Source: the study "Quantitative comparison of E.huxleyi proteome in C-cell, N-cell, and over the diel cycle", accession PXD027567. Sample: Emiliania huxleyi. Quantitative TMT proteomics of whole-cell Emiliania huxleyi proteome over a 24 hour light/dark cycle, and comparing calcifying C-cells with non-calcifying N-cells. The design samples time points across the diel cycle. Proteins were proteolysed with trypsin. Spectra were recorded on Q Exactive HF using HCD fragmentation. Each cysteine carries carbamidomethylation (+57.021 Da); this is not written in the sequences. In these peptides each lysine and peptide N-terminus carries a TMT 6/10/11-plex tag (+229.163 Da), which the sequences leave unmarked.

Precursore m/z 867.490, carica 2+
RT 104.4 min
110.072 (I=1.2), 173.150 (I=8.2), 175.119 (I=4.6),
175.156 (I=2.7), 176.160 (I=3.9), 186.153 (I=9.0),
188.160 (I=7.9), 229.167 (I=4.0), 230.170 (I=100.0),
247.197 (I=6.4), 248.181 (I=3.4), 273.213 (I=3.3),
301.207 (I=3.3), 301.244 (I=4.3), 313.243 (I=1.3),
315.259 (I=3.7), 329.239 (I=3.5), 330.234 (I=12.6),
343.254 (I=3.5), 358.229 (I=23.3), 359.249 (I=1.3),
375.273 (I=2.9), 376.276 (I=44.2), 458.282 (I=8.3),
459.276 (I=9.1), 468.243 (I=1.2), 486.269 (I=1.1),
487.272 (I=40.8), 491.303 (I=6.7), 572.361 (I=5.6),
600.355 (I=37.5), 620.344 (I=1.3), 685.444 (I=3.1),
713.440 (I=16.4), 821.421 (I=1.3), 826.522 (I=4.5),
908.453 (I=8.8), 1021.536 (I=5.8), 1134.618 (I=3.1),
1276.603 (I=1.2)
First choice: QELIISNSEDK (confidence 99%)
Calculated mass: 1732.9613 Da
Backbone bonds with an ion: 9 of 10
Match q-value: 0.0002
Neutral mass: 1732.965 Da
Peaks accounted for: tag ion (230.17) | a1+ (330.23) | b1+ (358.23) | y1-NH3+ (359.25) | y1+ (376.28) | a2+ (459.28) | b2+ (487.27) | y2+ (491.30) | a3+ (572.36) | b3+ (600.36) | y3+ (620.34) | a4+ (685.44) | b4+ (713.44) | y5+ (821.42) | b5+ (826.52) | y6+ (908.45) | y7+ (1021.54) | y8+ (1134.62)